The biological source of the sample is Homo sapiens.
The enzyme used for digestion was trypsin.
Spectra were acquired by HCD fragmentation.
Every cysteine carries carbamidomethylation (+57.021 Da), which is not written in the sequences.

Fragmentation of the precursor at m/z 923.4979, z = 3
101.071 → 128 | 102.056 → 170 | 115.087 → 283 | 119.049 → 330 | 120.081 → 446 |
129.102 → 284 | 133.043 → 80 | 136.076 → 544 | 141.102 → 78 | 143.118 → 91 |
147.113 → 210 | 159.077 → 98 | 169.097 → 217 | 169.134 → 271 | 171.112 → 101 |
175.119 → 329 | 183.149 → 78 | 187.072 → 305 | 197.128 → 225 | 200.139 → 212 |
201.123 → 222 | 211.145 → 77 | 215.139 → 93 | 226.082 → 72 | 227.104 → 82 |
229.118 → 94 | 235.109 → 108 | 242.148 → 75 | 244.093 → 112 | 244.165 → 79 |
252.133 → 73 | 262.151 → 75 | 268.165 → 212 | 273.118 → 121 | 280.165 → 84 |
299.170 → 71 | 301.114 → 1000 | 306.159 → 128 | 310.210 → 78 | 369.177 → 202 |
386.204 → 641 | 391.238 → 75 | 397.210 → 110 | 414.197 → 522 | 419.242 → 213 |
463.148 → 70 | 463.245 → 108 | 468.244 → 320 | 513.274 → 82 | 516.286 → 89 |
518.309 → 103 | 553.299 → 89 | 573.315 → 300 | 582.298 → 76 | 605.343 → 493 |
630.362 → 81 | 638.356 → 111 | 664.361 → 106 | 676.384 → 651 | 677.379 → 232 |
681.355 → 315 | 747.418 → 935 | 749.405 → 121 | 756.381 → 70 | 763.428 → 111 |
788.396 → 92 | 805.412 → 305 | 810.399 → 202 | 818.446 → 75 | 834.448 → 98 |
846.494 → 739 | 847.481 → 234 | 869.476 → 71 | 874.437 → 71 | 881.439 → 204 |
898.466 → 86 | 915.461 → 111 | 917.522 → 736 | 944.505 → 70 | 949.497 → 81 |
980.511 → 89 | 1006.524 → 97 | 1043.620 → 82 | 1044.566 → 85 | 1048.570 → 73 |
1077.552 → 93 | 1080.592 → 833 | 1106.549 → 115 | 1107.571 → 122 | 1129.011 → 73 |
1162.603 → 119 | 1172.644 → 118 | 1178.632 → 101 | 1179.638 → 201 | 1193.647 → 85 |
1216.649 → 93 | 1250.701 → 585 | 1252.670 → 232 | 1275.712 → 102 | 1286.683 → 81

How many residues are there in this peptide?
The peptide has 28 residues.

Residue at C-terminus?
Arginine, written R.

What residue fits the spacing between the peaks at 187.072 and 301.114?
A residue mass of 114.043, that of asparagine (N), matches the observed gap of 114.042.

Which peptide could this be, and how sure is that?
#1 GENIPAVEAPVVADGVGLYAVAASVIMR (confidence 0.99)

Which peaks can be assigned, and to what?
imm E = 102.056, imm Y = 136.076, internal-PA-CO = 141.102, internal-AV-CO = 143.118, a(2) = 159.077, internal-PA = 169.097, internal-PV-CO = 169.134, internal-AV = 171.112, y(1) = 175.119, internal-IP-CO = 183.149, b(2) = 187.072, internal-PV = 197.128, internal-VE-CO = 201.123, internal-IP = 211.145, internal-EN-H2O = 226.082, internal-VE = 229.118, internal-YA = 235.109, internal-AVA = 242.148, internal-EN = 244.093, internal-PAV = 268.165, a(3) = 273.118, b(3) = 301.114, y(2) = 306.159, a(4) = 386.204, internal-PAVE = 397.210, b(4) = 414.197, y(3) = 419.242, internal-PAVEA = 468.244, y(4) = 518.309, b(6) = 582.298, y(5) = 605.343, y(6) = 676.384, b(7) = 681.355, y(7) = 747.418, b(8) = 810.399, y(8) = 846.494, b(9) = 881.439, y(9) = 917.522, y(19) 2+ = 944.505, y(21) 2+ = 1044.566, b(11) = 1077.552, y(10) = 1080.592, y(12) = 1250.701

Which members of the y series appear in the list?
y1, y2, y3, y4, y5, y6, y7, y8, y9, y10, y12, y19 and y21.

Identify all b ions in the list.
b2, b3, b4, b6, b7, b8, b9 and b11.

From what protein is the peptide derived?
Butyrophilin subfamily 3 member A3 (BTN3A3, O00478), residues 184 to 211.